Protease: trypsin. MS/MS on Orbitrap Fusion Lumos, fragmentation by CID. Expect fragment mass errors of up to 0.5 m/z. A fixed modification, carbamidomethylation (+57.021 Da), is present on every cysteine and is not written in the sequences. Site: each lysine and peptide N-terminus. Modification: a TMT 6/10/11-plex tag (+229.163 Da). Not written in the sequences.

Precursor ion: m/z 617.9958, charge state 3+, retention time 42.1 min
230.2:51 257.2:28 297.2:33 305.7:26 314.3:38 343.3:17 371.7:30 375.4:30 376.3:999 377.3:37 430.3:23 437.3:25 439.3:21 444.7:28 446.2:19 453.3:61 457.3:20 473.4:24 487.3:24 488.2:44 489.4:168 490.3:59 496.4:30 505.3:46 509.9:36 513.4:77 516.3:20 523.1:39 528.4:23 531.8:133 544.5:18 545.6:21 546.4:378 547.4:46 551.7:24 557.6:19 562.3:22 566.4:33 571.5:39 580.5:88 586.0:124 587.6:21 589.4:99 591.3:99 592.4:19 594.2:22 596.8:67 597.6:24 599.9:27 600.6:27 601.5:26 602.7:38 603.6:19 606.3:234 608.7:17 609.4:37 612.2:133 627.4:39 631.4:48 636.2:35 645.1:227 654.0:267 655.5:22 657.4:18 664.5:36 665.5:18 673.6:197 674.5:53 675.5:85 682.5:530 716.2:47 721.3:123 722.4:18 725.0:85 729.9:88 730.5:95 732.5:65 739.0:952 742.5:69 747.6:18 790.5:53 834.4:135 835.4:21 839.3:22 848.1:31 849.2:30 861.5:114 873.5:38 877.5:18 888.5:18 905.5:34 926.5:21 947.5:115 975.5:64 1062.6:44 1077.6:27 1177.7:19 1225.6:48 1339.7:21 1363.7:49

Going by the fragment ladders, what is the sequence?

For precursor m/z 617.9958 and charge 3+: neutral mass 1850.966 Da.

y fragments, read from the C-terminus, starting with one water and one proton (19.018):
y1 376.3: +357.3 = K(+229.16)
y2 489.4: +113.1 = L/I
y3 546.4: +57.0 = G
y4 675.5: +129.1 = E
y5 790.5: +115.0 = D
y6 877.5: +87.0 = S
Whole peptide (MH+) minus the last y ion: 974.5 = an unassigned stretch

b series, N-terminal end first, starting from the mass of a proton (1.007):
b1 343.3: +342.3 = L/I with the terminal +229.16
b2 457.3: +114.0 = N
b4 631.4: +174.1 = possibly S + S
b5 732.5: +101.1 = T
b6 861.5: +129.0 = E
b7 975.5: +114.0 = N
b8 1062.6: +87.1 = S
b9 1177.7: +115.1 = D
b(n) 1363.7: +186.0 = a mass that would fit W, or A + D, or E + G, or S + V
From the last b ion to the whole peptide (MH+, less water): 470.3 = a mass that would fit K(+229.16) + L/I

Partial sequence: LN[174.1]TENSDEGLK. L = Leu or Ile.

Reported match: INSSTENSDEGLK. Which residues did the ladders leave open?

SS accounts for the 174.1 gap (calc. 174.064).
Whole peptide: calculated 1850.963 Da, measured 1850.966.

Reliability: confident
Fragment matches: [(376.3, "y1"), (489.4, "y2"), (546.4, "y3"), (675.5, "y4"), (790.5, "y5"), (877.5, "y6"), (496.4, "y7++"), (343.3, "b1"), (457.3, "b2"), (631.4, "b4"), (732.5, "b5"), (861.5, "b6"), (975.5, "b7"), (1062.6, "b8"), (531.8, "b8++"), (1177.7, "b9"), (589.4, "b9++"), (654.0, "b10++"), (1363.7, "b11"), (682.5, "b11++"), (739.0, "b12++"), (528.4, "y3-H2O"), (580.5, "b9-H2O++"), (645.1, "b10-H2O++"), (673.6, "b11-H2O++"), (729.9, "b12-H2O++"), (516.3, "a3"), (947.5, "a7"), (612.2, "precursor-H2O+++"), (377.3, "y1 iso1"), (490.3, "y2 iso1"), (547.4, "y3 iso1")]